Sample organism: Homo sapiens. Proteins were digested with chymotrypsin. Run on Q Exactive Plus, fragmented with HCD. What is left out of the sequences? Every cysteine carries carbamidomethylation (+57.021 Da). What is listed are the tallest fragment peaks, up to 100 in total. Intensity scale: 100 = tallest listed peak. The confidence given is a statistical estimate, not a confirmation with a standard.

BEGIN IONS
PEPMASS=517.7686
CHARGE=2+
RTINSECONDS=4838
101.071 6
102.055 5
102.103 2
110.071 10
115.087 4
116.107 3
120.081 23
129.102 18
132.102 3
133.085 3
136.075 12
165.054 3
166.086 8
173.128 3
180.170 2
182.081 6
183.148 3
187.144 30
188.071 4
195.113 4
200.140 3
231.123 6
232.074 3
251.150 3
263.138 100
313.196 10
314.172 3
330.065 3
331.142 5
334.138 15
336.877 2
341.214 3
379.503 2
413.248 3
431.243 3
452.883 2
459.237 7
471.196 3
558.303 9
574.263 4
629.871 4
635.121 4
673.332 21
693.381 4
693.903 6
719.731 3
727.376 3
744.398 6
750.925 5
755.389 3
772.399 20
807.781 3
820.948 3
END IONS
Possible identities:
1. KCAVVDVPF (prob. 99%)
Calculated monoisotopic mass: 1033.5267 Da
Precursor mass error: -3.9 ppm
Cleavages seen: 5 of 8
Residues the ladder does not order: K1-V4
Peaks accounted for: 166.086: y1+; 263.138: y2+; 459.237: b4+; 558.303: b5+; 673.332: b6+; 772.399: b7+; 431.243: a4+; 232.074: int. CA; 314.172: int. VVD; 331.142: int. CAV; 120.081: imm(F)